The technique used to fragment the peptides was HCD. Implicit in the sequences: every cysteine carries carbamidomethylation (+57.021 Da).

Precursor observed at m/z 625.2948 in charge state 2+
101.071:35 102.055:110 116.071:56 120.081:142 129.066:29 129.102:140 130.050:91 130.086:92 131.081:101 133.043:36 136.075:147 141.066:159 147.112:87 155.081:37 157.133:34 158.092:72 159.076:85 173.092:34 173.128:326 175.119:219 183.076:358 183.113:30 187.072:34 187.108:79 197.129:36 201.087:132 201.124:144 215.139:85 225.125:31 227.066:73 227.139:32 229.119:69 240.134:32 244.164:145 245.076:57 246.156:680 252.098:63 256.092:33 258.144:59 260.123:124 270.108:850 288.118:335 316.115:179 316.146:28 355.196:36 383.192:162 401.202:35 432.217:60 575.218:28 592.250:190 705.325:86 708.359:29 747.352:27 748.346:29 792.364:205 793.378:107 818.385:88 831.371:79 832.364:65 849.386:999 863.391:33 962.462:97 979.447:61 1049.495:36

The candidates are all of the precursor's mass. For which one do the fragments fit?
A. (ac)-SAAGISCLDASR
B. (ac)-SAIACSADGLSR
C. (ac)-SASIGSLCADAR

Answer: C

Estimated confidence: firm, 99%
Fragment ions: {"a1": 102.055, "b1": 130.050, "AS-CO internal": 131.081, "immonium C(cam)": 133.043, "AS-H2O internal": 141.066, "y1-NH3": 158.092, "AS internal": 159.076, "a2": 173.092, "SI-CO internal": 173.128, "y1": 175.119, "b2-H2O": 183.076, "SI-H2O internal": 183.113, "AD internal": 187.072, "b2": 201.087, "SI internal": 201.124, "SIG-H2O internal": 240.134, "y2": 246.156, "SIG internal": 258.144, "a3": 260.123, "b3-H2O": 270.108, "b3": 288.118, "b4-H2O": 383.192, "b4": 401.202, "y4": 432.217, "y5-NH3": 575.218, "y5": 592.250, "y6": 705.325, "y7": 792.364, "y8-H2O": 831.371, "y8-NH3": 832.364, "y8": 849.386, "y9": 962.462, "y10": 1049.495}